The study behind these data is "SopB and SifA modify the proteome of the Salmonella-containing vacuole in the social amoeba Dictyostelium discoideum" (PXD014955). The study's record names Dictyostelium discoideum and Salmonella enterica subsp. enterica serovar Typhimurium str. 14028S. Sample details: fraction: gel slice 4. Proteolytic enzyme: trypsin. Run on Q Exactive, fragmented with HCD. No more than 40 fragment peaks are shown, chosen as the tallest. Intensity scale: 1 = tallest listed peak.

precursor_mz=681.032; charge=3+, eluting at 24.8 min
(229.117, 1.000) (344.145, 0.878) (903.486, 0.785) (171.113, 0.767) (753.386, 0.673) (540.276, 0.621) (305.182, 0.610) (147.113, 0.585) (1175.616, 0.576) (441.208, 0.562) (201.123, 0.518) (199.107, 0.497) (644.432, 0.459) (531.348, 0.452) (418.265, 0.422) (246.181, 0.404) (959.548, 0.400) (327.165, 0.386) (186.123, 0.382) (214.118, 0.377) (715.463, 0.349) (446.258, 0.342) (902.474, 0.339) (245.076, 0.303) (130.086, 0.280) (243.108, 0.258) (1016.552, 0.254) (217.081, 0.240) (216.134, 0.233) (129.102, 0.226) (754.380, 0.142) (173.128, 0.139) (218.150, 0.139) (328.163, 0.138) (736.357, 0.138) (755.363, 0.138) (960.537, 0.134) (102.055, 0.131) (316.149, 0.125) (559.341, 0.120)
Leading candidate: [Formyl]-GIQNVNVLSEDEALLLSAK (confidence 90%)
Molecular formula: C88H149N23O32 | Precursor neutral mass: 2040.074 Da | Residues the ladder does not order: G1-I2, N6-V7, S9-E12
Fragment annotation: 147.113 (y1), 218.150 (y2), 305.182 (y3), 418.265 (y4), 531.348 (y5), 644.432 (y6), 715.463 (y7), 1175.616 (y11), 199.107 (b2), 327.165 (b3), 441.208 (b4), 540.276 (b5), 753.386 (b7), 129.102 (y1-H2O), 130.086 (y1-NH3), 201.123 (y2-NH3), 736.357 (b7-NH3), 171.113 (a2), 186.123 (internal-NV-CO), 214.118 (internal-NV), 217.081 (internal-SE), 243.108 (internal-QN), 245.076 (internal-ED), 328.163 (internal-NVN), 102.055 (imm(E))